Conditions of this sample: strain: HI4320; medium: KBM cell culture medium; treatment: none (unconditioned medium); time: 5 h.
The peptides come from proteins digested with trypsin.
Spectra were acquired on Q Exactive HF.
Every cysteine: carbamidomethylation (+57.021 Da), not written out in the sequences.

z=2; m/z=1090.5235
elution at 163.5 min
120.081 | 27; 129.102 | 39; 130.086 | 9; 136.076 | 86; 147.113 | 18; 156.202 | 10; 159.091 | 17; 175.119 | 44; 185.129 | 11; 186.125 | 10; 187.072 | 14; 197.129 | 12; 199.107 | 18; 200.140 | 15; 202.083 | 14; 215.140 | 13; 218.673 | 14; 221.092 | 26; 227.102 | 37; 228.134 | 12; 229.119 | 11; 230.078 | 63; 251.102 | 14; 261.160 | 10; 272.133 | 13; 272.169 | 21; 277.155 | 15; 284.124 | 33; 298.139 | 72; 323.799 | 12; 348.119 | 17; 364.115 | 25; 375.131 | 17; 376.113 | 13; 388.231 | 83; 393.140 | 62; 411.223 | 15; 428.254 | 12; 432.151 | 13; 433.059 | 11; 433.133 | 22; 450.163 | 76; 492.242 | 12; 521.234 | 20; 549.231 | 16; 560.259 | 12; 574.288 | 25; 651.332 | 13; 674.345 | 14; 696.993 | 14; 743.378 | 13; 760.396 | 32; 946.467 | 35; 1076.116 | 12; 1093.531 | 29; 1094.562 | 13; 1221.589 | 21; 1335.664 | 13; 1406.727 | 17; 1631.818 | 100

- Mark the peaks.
    175.119 y1 +R
  388.231 y3 +NV
  574.288 y5 +AD
  760.396 y7 +SV
  946.467 y8 +W
  1093.531 y9 +F
  1221.589 y10 +Q
  1631.818 y14
  230.078 b2 +ND
  393.140 b3 +Y
  450.163 b4 +G
  549.231 b5 +V
  375.131 b3-H2O
  376.113 b3-NH3
  432.151 b4-H2O
  433.133 b4-NH3
  202.083 a2
  521.234 a5
  185.129 AL internal
  187.072 AD internal
  197.129 VP internal
  199.107 PE-CO internal
  221.092 YG internal
  227.102 PE internal
  298.139 PEA internal
  411.223 PEAL internal
  120.081 immonium F
  136.076 immonium Y
  159.091 immonium W

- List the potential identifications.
  NDYGVPEALQFWSVADNVR, near certain

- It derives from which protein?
  Aspartate-semialdehyde dehydrogenase (usg, B4EZF8, Proteus mirabilis), residues 298 to 316.

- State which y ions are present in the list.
  y1, y3, y5, y7, y8, y9, y10 and y14.